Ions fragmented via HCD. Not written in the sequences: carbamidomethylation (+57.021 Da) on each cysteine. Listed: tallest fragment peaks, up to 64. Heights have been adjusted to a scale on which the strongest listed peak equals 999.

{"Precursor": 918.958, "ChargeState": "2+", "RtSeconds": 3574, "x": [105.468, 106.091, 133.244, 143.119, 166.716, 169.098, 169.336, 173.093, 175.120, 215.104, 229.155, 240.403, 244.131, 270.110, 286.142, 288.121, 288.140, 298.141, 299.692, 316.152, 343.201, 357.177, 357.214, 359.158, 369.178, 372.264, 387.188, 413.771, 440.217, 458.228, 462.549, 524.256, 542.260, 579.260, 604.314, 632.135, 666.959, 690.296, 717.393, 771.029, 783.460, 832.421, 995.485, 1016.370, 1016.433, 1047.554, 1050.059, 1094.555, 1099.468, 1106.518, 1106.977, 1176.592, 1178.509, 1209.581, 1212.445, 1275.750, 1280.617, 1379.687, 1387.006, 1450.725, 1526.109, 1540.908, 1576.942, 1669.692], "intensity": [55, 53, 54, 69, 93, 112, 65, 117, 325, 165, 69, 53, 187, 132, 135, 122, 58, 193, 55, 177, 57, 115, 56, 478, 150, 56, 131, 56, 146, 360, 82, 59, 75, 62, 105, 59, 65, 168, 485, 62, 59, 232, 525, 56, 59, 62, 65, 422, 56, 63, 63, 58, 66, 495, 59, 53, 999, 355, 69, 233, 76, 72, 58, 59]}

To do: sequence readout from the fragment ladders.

Converting the precursor at m/z 918.958 (2+) to neutral mass gives 1835.901 Da.

Starting from water plus a proton (19.018), the y series reads from the C-terminus:
y1 175.120: +156.102 = R
y? 604.314: +429.194 = residues left unassigned
y? 717.393: +113.079 = L/I
y? 832.421: +115.028 = D
y? 995.485: +163.064 = Y
y? 1094.555: +99.070 = V
y? 1209.581: +115.026 = D
y? 1280.617: +71.036 = A
y? 1379.687: +99.070 = V
y? 1450.725: +71.038 = A
Last y ion to whole peptide (MH+): 386.18 = residues left unassigned

In the b series, reading runs from the N-terminus and begins at a proton (1.007):
b2 215.104: +214.097 = a gap that could be D + V
b3 316.152: +101.048 = T
b4 387.188: +71.036 = A
b5 458.228: +71.040 = A

From these steps alone: [gap 214.097]TAAVADVYDL[gap 429.194]R. L stands for leucine or isoleucine, which have the same mass.

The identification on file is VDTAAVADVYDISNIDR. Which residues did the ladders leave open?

VD weighs 214.095, for the gap of 214.097.
SNID weighs 429.186, for the gap of 429.194.
Its calculated mass is 1835.890 Da, and the precursor gives 1835.901.

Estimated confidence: high
Marked peaks:
y11 1280.617
y8 995.485
y10 1209.581
y6 717.393
internal DTAA 359.158
y9 1094.555
b5 458.228
y12 1379.687
y1 175.120
y13 1450.725
y7 832.421
b3-18 298.141
internal TAA 244.131
b3 316.152
b2 215.104
b4-18 369.178
b5-18 440.217
internal VAD 286.142
internal DTA-18 270.110
b4 387.188
internal DTA 288.121
internal TA 173.093
internal AVAD 357.177
y5 604.314
internal TAAV 343.201